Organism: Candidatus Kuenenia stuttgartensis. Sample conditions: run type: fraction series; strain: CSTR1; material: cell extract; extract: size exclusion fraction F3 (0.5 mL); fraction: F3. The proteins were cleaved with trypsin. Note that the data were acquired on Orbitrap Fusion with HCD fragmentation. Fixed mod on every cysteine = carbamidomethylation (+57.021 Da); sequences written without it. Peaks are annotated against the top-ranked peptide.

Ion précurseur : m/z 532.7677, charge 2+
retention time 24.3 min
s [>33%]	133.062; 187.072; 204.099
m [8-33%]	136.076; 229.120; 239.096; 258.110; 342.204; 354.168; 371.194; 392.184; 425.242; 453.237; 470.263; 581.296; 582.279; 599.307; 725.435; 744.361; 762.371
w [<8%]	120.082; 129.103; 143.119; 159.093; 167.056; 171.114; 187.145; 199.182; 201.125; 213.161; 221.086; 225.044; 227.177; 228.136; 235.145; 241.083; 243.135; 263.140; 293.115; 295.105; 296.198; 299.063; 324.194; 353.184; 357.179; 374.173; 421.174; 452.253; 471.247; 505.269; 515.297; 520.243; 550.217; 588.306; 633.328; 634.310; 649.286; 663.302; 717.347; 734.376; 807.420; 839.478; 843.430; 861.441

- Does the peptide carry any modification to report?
  No reportable modification.

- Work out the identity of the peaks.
  133.062 y1 +N
204.099 y2 +A
258.110 b2 +QE
371.194 b3 +L
470.263 b4 +V
599.307 b5 +E
762.371 b6 +Y
861.441 b7 +V
187.072 y2-NH3
241.083 b2-NH3
353.184 b3-H2O
354.168 b3-NH3
452.253 b4-H2O
453.237 b4-NH3
581.296 b5-H2O
582.279 b5-NH3
744.361 b6-H2O
843.430 b7-H2O
734.376 a6
143.119 internal VA-CO
171.114 internal VA
201.125 internal VE-CO
213.161 internal LV
229.120 internal VE
235.145 internal YV-CO
243.135 internal EL
263.140 internal YV
293.115 internal EY
324.194 internal ELV-H2O
342.204 internal ELV
374.173 internal VEY-H2O
392.184 internal VEY
471.247 internal ELVE
505.269 internal LVEY
136.076 Imm-Y

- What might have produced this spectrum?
  QELVEYVAN
Assignment confidence: 0.99

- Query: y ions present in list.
  y1 and y2.